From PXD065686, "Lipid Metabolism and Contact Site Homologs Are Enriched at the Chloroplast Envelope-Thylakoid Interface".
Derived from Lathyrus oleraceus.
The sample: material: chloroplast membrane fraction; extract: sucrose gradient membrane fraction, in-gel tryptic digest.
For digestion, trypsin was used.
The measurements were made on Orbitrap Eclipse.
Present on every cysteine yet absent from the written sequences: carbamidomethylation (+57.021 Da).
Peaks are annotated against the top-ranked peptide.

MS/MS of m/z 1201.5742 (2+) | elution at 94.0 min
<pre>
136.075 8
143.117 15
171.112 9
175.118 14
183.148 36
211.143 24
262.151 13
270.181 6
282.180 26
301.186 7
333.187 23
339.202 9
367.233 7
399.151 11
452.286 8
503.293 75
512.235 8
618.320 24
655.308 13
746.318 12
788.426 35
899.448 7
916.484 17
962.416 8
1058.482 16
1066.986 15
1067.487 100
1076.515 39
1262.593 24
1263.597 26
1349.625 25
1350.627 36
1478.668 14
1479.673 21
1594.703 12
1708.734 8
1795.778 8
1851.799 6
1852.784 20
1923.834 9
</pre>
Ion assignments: 143.12 = a2, 171.11 = b2, 175.12 = y1, 183.15 = internal-PL-CO, 211.14 = internal-PL, 262.15 = y2, 270.18 = b3, 282.18 = internal-PLA, 333.19 = y3, 339.20 = internal-PLAG, 367.23 = b4, 503.29 = y5, 618.32 = y6, 788.43 = y8, 916.48 = y9, 1058.48 = y20-NH3 2+, 1066.99 = y20 2+, 1076.52 = y10, 1262.59 = y11, 1263.60 = y11 iso1, 1349.63 = y12, 1350.63 = y12 iso1, 1478.67 = y13, 1479.67 = y13 iso1, 1851.80 = y17
Peptide call: GLVPLAGSNDESWCQGLDGLASR (prob. 0.99)
PTMs: only the fixed ones | Calculated mass: 2401.1332 Da | Intensity explained: 70% | Backbone bonds with an ion: 15 of 22 | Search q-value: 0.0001 | Precursor neutral mass: 2401.134 Da | Residues whose order the peaks leave open: G1-L2, L5-A6, G7-D10, G16-L17, G19-L20